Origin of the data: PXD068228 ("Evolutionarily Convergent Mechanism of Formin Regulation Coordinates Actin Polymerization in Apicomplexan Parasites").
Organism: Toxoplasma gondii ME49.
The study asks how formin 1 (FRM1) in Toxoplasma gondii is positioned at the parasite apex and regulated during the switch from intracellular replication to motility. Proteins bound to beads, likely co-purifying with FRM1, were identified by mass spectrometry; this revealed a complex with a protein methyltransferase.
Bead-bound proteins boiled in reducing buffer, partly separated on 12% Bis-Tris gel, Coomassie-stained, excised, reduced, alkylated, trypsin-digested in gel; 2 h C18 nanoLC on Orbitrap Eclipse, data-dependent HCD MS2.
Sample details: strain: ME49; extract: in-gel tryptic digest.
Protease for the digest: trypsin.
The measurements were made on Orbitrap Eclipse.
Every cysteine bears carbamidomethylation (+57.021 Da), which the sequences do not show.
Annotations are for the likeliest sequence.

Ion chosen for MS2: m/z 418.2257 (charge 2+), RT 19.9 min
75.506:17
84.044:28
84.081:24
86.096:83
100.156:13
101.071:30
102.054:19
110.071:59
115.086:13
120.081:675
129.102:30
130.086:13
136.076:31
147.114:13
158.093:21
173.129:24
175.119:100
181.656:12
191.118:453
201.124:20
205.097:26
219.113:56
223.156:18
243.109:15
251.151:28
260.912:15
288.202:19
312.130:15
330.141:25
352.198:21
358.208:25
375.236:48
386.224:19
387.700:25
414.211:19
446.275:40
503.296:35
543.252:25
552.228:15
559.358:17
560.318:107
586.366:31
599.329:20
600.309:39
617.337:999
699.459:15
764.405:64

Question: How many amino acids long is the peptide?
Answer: 8 residues.

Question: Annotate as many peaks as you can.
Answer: 175.12 -> y1 +R, 288.20 -> y2 +L, 375.24 -> y3 +S, 503.30 -> y4 +Q, 560.32 -> y5 +G, 617.34 -> y6 +G, 764.41 -> y7 +F, 219.11 -> b2 +AF, 158.09 -> y1-17, 358.21 -> y3-17, 599.33 -> y6-18, 600.31 -> y6-17, 191.12 -> a2, 173.13 -> internal-SL-28, 201.12 -> internal-SL, 205.10 -> internal-FG, 243.11 -> internal-GGQ, 330.14 -> internal-GGQS, 84.04 -> Imm-Q-17, 86.10 -> Imm-L/I, 101.07 -> Imm-Q, 120.08 -> Imm-F

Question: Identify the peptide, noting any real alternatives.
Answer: AFGGQSLR [very strong, 99%]

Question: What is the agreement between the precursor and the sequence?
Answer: From the calculated m/z, 418.2247, an error of +2.4 ppm follows.